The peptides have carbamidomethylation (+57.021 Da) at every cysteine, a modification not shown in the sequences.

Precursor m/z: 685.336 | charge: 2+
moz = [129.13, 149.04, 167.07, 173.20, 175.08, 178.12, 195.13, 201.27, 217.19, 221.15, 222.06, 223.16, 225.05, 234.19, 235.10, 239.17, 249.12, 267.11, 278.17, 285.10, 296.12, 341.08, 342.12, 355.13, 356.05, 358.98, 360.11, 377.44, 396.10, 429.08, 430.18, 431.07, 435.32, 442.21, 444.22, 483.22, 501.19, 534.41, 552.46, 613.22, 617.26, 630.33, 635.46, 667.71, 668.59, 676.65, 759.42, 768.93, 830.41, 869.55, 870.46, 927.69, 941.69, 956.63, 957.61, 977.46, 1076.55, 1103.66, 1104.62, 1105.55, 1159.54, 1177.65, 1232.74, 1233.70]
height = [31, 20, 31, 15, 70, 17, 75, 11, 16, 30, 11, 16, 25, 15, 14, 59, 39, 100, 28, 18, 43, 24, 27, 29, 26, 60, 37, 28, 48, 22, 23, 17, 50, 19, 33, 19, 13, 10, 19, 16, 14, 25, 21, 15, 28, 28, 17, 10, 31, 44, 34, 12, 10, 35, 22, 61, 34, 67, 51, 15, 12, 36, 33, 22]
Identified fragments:
- 175.08: y1
- 239.17: a2
- 249.12: b2-18
- 267.11: b2
- 396.10: b3-18
- 435.32: y3
- 483.22: b4-18
- 501.19: b4
- 534.41: y4
- 552.46: y9^2+
- 635.46: y5
- 676.65: precursor-18^2+
- 869.55: y7
- 956.63: y8
- 957.61: y8 isotope
- 1103.66: y9
- 1104.62: y9 isotope
- 1177.65: b10-18
- 1232.74: y10
- 1233.70: y10 isotope
Peptide candidates:
  HEFSPHTVPYR (firm, 99%)
Mods: none; Chemical formula: C63H88N18O17; Monoisotopic mass: 1368.6575 Da; Precursor neutral mass: 1368.657 Da; Residues whose order the peaks leave open: P5-H6, P9-Y10

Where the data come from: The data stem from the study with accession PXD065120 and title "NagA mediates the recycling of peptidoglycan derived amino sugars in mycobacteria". Source species: Mycolicibacterium smegmatis. Cells grown in 7H9 to OD600 0.8, lysed by lysozyme, bead-beating and sonication; proteins run briefly on SDS-PAGE, in-gel trypsin digestion; nanoLC on Orbitrap Fusion, HCD, label-free. Conditions of this sample: material: whole cells; medium: Middlebrook 7H9; time: mid-exponential phase (OD600 0.8); genotype: wild type. Protein cleavage by trypsin. Measurements were performed with Orbitrap Fusion as the instrument. Fragments were measured at unit resolution, so match them within 0.5 m/z.